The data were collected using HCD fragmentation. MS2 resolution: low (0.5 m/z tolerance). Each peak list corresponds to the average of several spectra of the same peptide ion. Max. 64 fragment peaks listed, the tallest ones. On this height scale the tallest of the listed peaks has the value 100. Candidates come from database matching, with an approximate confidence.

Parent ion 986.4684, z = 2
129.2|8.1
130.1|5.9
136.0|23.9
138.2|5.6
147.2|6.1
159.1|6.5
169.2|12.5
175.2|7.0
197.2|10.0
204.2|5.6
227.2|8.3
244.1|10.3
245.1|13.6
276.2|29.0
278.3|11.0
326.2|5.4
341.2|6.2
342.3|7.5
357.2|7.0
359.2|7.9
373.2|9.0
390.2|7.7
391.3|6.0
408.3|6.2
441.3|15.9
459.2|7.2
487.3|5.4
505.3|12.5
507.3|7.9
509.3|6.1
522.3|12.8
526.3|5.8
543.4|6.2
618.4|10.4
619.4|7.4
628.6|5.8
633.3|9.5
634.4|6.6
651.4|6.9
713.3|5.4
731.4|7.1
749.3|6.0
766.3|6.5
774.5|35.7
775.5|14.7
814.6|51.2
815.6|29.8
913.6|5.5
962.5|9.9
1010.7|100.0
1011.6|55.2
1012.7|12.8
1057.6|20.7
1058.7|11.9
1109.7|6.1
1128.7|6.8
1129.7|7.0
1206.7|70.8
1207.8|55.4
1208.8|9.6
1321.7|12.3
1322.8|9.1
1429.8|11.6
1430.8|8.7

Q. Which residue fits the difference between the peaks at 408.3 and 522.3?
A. The gap is 114.0, which matches asparagine (N), residue mass 114.0.

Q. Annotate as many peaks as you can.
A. 175.2 is y1, 276.2 is y2, 391.3 is y3, 505.3 is y4, 618.4 is y5, 814.6 is y7, 913.6 is y8, 1010.7 is y9, 1109.7 is y10, 1206.7 is y11, 1321.7 is y12, 245.1 is b2, 408.3 is b3, 522.3 is b4, 651.4 is b5, 766.3 is b6, 962.5 is b8, 373.2 is y3-18, 487.3 is y4-18, 227.2 is b2-18, 390.2 is b3-18, 633.3 is b5-18, 749.3 is b6-17, 136.0 is imm Y, 815.6 is y7 13C, 1011.6 is y9 13C, 1207.8 is y11 13C, 1322.8 is y12 13C

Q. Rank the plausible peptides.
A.
  EDYNEDPVPVPVLNDTR 99%

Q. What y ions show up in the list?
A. y1, y2, y3, y4, y5, y7, y8, y9, y10, y11 and y12.

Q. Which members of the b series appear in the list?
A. b2, b3, b4, b5, b6 and b8.

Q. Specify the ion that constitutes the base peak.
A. The ion at m/z 1010.7 is y9, corresponding to the last 9 residues (PVPVLNDTR), charge 1+.

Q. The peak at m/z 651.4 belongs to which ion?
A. For m/z 651.4, the assignment is b5: the first 5 residues (EDYNE), charge 1+.